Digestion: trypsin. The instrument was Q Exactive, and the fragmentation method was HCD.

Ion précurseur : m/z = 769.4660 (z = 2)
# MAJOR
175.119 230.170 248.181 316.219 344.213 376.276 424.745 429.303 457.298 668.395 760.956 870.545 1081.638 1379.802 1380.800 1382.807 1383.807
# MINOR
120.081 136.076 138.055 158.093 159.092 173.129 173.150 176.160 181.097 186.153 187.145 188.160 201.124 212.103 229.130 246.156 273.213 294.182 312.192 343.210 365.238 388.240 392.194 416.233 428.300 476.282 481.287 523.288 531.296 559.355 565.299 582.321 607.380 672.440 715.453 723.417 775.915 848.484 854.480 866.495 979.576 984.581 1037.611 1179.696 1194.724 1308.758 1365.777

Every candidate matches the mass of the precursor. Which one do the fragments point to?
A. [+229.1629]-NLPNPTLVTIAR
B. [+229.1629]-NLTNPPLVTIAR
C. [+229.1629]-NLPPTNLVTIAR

The answer is [+229.1629]-NLPNPTLVTIAR, option A.

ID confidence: near certain
Peak labels: y1-NH3 = 158.093, int(VT-CO) = 173.129, y1 = 175.119, int(VT) = 201.124, int(PN) = 212.103, y2-NH3 = 229.130, tag ion = 230.170, y2 = 246.156, int(PTL-H2O) = 294.182, int(PTL) = 312.192, a1 = 316.219, b1 = 344.213, a2 = 429.303, b2 = 457.298, int(PNPTL) = 523.288, y5 = 559.355, b4 = 668.395, y6 = 672.440, prec-NH3++ = 760.956, b6-H2O = 848.484, b6 = 866.495, y8 = 870.545, b7 = 979.576, y9 = 984.581, y10 = 1081.638, b9 = 1179.696, y11 = 1194.724